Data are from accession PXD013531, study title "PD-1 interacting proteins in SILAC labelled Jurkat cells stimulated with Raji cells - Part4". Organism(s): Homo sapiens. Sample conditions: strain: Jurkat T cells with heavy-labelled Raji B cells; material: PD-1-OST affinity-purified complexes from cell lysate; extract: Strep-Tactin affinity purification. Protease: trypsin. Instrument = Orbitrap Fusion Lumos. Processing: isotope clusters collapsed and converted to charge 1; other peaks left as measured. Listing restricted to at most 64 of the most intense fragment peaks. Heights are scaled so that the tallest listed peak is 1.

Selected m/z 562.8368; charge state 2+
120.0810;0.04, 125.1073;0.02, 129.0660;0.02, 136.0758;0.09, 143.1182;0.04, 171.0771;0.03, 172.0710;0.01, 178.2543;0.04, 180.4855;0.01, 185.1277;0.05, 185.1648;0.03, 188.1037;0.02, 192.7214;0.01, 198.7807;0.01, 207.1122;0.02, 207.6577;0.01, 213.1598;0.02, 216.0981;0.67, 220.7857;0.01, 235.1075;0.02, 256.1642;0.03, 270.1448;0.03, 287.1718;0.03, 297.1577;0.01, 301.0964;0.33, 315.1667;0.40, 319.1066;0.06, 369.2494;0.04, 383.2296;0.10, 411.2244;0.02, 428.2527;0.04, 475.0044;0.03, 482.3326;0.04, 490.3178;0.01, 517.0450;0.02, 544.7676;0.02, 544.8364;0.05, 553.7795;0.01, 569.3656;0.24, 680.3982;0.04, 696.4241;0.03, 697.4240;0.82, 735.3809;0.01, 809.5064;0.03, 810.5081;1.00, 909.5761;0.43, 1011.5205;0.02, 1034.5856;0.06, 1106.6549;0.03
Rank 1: TNVIQSLLAR(+10)
Confidence in the match: firm, 99%
PTMs: a heavy SILAC label on R10; Backbone bonds with an ion: 8 of 9; From protein: Phosphatidylinositol-3-phosphatase SAC1 (SACM1L, Q9NTJ5); Position in protein: 396-405; Protein's organism: Homo sapiens
Assigned peaks:
120.0810;0.04 "?", 125.1073;0.02 "?", 129.0660;0.02 "?", 136.0758;0.09 "?", 143.1182;0.04 "?", 171.0771;0.03 "?", 172.0710;0.01 "?", 178.2543;0.04 "?", 180.4855;0.01 "?", 185.1277;0.05 "y1", 185.1648;0.03 "internal VI-CO", 188.1037;0.02 "a2", 192.7214;0.01 "?", 198.7807;0.01 "?", 207.1122;0.02 "?", 207.6577;0.01 "?", 213.1598;0.02 "internal VI", 216.0981;0.67 "b2", 220.7857;0.01 "?", 235.1075;0.02 "?", 256.1642;0.03 "y2", 270.1448;0.03 "?", 287.1718;0.03 "a3", 297.1577;0.01 "b3-H2O", 301.0964;0.33 "?", 315.1667;0.40 "b3", 319.1066;0.06 "?", 369.2494;0.04 "y3", 383.2296;0.10 "?", 411.2244;0.02 "b4-NH3", 428.2527;0.04 "b4", 475.0044;0.03 "?", 482.3326;0.04 "y4", 490.3178;0.01 "?", 517.0450;0.02 "?", 544.7676;0.02 "?", 544.8364;0.05 "?", 553.7795;0.01 "?", 569.3656;0.24 "y5", 680.3982;0.04 "y6-NH3", 696.4241;0.03 "?", 697.4240;0.82 "y6", 735.3809;0.01 "?", 809.5064;0.03 "?", 810.5081;1.00 "y7", 909.5761;0.43 "y8", 1011.5205;0.02 "?", 1034.5856;0.06 "?", 1106.6549;0.03 "?"